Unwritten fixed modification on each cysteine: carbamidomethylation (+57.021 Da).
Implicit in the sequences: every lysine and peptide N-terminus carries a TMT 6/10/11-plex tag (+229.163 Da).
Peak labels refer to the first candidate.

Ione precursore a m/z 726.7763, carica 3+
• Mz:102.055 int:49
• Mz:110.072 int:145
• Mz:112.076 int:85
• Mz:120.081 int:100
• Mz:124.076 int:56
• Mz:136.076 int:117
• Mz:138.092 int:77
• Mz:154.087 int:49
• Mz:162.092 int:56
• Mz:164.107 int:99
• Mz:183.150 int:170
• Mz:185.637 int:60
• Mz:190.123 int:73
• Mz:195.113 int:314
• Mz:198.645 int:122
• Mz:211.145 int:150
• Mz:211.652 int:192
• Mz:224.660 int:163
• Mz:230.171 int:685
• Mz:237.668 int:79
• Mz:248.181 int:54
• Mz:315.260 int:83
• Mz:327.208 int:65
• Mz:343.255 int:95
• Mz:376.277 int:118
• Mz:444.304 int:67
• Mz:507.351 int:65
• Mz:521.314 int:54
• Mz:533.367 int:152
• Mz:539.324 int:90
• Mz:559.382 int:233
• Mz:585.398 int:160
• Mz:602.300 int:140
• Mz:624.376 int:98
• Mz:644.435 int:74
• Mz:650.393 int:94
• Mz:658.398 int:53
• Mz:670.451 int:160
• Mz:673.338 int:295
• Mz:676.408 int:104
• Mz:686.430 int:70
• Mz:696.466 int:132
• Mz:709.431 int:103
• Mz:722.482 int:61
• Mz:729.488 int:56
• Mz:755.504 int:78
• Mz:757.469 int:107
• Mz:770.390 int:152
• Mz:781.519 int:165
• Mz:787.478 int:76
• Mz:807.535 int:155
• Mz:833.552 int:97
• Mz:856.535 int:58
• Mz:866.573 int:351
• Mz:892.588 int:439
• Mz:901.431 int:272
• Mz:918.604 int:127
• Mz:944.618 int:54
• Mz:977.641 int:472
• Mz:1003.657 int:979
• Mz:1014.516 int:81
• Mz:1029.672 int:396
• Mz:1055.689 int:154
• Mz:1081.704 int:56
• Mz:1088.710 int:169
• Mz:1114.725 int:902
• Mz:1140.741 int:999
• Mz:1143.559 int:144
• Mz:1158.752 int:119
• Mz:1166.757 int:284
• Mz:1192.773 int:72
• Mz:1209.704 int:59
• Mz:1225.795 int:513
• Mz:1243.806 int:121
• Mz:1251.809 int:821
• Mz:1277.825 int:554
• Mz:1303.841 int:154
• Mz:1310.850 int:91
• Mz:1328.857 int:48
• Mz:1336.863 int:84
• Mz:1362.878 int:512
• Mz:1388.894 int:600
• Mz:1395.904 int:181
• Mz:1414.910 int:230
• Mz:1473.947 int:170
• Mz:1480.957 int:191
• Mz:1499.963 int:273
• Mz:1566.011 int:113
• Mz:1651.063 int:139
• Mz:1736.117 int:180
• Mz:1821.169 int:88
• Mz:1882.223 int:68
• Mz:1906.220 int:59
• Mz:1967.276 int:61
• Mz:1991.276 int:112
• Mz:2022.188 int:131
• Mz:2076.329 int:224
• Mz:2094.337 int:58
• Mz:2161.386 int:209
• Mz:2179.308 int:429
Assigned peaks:
376.277	y1 +K
1209.704	y6
343.255	b1 +I
444.304	b2 +T
686.430	b4 +LE
757.469	b5 +A
856.535	b6 +V
539.324	y5-18^2
315.260	a1
102.055	immonium E
230.171	tag ion
Match: ITLEAVLNTTCKK [0.90]
Modified residues: only the fixed ones
Calculated monoisotopic mass: 2177.3062 Da
Mass error: +0.4 ppm
Bonds covered: 7 of 12
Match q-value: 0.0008
Organism: Homo sapiens
Neutral mass: 2177.307 Da
Stretches of unproven order: L3-E4, N8-K12

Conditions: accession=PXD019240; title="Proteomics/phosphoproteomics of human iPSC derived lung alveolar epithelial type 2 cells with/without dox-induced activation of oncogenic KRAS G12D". The origin of the sample is Homo sapiens. Experimental condition: strain: iPSC line with NKX2-1 GFP and SFTPC tdTomato reporters; material: iPSC-derived alveolar epithelial type 2 cells; genotype: doxycycline-inducible KRAS G12D in AAVS1; extract: whole proteome; tmt mix: doxycycline vs vehicle. Cleavage enzyme: trypsin. MS instrument: Q Exactive HF-X. The peak lists were processed by MaxQuant, which moves fragments of known charge to their 1+ m/z.